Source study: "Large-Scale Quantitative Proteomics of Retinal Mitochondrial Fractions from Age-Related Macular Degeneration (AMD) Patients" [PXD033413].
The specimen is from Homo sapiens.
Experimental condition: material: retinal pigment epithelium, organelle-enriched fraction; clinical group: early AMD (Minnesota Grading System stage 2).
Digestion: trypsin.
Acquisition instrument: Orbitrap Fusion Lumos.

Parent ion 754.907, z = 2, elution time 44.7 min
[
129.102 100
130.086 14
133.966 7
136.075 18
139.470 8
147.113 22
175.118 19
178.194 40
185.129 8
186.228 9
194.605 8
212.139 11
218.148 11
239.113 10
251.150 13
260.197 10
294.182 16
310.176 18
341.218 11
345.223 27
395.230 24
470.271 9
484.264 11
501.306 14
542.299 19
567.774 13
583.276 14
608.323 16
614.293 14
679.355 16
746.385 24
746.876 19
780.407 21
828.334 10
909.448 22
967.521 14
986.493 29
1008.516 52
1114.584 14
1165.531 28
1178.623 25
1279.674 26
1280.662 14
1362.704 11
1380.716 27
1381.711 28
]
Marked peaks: [(129.10, "y1-H2O+"), (130.09, "y1-NH3+"), (147.11, "y1+"), (212.14, "b2-H2O+"), (239.11, "internal TH"), (294.18, "y2+"), (395.23, "y3+"), (484.26, "b9++"), (501.31, "b5+"), (542.30, "y4+"), (608.32, "b11++"), (679.36, "y5+"), (780.41, "y6+"), (909.45, "y7+"), (967.52, "b9+"), (1008.52, "y8+"), (1114.58, "b10+"), (1178.62, "y10+"), (1279.67, "y11+"), (1362.70, "b12+"), (1380.72, "y12+"), (1381.71, "y12+ M+1")]
Possible identities:
  KTTGIVETHFTFK, 0.99
Molecular formula: C70H109N17O20
Calculated mass: 1507.8035 Da
Share of listed intensity explained: 57%
Backbone bonds with an ion: 11 of 12
Neutral mass: 1507.799 Da